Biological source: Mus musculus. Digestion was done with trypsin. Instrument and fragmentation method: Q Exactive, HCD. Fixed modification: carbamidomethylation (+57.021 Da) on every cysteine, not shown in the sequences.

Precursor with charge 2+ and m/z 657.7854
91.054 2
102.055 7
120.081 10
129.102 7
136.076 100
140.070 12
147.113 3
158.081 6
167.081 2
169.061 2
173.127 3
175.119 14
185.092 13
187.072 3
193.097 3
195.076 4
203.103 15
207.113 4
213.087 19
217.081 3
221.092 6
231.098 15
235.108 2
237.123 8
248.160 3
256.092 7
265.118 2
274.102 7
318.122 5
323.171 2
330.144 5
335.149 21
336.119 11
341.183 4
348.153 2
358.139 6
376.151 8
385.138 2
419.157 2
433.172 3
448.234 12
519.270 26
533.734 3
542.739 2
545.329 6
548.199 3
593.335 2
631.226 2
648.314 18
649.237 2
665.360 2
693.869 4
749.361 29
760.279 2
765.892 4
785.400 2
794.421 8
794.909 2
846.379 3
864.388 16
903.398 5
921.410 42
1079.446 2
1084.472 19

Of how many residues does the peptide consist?
It contains 11 residues.

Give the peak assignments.
y(1) +R = 175.119, y(2) +C = 335.149, y(3) +I = 448.234, y(4) +A = 519.270, y(5) +E = 648.314, y(6) +T = 749.361, y(7) +D = 864.388, y(8) +G = 921.410, y(9) +Y = 1084.472, y(9)²⁺ = 542.739, b(2) +ET = 231.098, y(2)-NH3 = 318.122, y(7)-H2O = 846.379, y(8)-H2O = 903.398, y(9)-H2O²⁺ = 533.734, b(2)-H2O = 213.087, b(3)-H2O = 376.151, b(4)-H2O = 433.172, b(5)-H2O = 548.199, a(1) = 102.055, a(2) = 203.103, int. YG-CO = 193.097, int. DT = 217.081, int. YG = 221.092, int. TY-CO = 237.123, int. GDT-H2O = 256.092, int. TY = 265.118, int. GDT = 274.102, int. YGD = 336.119, Y immonium = 136.076

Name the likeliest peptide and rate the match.
ETYGDTEAICR
Certainty: 0.99